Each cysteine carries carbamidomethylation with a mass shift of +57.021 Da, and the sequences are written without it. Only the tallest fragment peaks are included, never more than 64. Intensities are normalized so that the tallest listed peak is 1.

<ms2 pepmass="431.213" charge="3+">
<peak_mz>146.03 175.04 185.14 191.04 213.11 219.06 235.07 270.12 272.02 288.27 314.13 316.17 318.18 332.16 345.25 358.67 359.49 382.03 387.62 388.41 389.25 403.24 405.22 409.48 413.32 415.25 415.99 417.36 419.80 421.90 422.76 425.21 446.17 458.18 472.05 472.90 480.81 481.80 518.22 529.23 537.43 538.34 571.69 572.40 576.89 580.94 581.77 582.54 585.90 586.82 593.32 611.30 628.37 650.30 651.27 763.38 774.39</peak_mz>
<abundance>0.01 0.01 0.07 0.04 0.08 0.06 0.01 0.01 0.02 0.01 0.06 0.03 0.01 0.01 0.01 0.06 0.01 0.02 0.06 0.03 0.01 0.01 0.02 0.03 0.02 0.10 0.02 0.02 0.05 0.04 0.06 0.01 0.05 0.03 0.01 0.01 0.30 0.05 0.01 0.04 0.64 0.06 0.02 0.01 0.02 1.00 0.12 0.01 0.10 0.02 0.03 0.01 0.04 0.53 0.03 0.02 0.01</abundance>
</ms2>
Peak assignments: y7^2 480.81, y8^2 537.43, y9^2 580.94, b2 219.06, y5-H2O 593.32, b3-H2O 314.13, a2 191.04
Best match: MSLWYEHLGR
Confidence: 99%
Modified residues: none | Molecular formula: C59H86N16O15S | Calculated mass: 1290.6179 Da | Share of listed intensity explained: 50% | Backbone bonds with an ion: 3 of 9 | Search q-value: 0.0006 | Order taken from the database: W4-R10

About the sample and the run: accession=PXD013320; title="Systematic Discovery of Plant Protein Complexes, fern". Taxonomy: Ceratopteris richardii. Sample conditions: run type: fraction series; material: frond extract; extract: native extract, size exclusion chromatography. The proteins had been digested by trypsin. Spectra from Orbitrap Fusion. Fragment tolerance: 0.5 m/z.